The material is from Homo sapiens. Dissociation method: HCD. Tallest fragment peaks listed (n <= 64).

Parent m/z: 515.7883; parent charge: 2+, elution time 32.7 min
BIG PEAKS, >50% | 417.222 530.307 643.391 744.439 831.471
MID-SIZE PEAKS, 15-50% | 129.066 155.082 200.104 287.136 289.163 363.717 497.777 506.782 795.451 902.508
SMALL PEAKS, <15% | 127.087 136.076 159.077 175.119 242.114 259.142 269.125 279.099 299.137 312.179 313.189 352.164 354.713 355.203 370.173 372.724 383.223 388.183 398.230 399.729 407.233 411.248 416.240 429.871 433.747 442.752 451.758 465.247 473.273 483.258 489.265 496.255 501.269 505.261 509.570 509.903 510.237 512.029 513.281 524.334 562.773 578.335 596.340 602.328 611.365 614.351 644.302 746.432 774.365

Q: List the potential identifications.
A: GAASTLLQNR (confidence 0.99)

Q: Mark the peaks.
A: b2 (129.066), internal-AS (159.077), y1 (175.119), b3 (200.104), a4 (259.142), b4-H2O (269.125), b4 (287.136), y2 (289.163), y6-H2O 2+ (363.717), b5-H2O (370.173), y6 2+ (372.724), b5 (388.183), y7-H2O 2+ (407.233), y7 2+ (416.240), y3 (417.222), y8-H2O 2+ (442.752), y8 2+ (451.758), a6 (473.273), b6-H2O (483.258), b6 (501.269), prec-H2O 2+ (506.782), y4-NH3 (513.281), y4 (530.307), b7-H2O (596.340), b7 (614.351), y5 (643.391), y6 (744.439), y7 (831.471), y8 (902.508)

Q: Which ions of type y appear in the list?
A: y1, y2, y3, y4, y5, y6, y7 and y8.

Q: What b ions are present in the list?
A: b2, b3, b4, b5, b6 and b7.

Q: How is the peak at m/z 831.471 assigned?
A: m/z 831.471 = y7; the last 7 residues (STLLQNR), charge 1+.

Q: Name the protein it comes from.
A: 2-hydroxyacyl-CoA lyase 2 (ILVBL, A1L0T0), residues 148 to 157.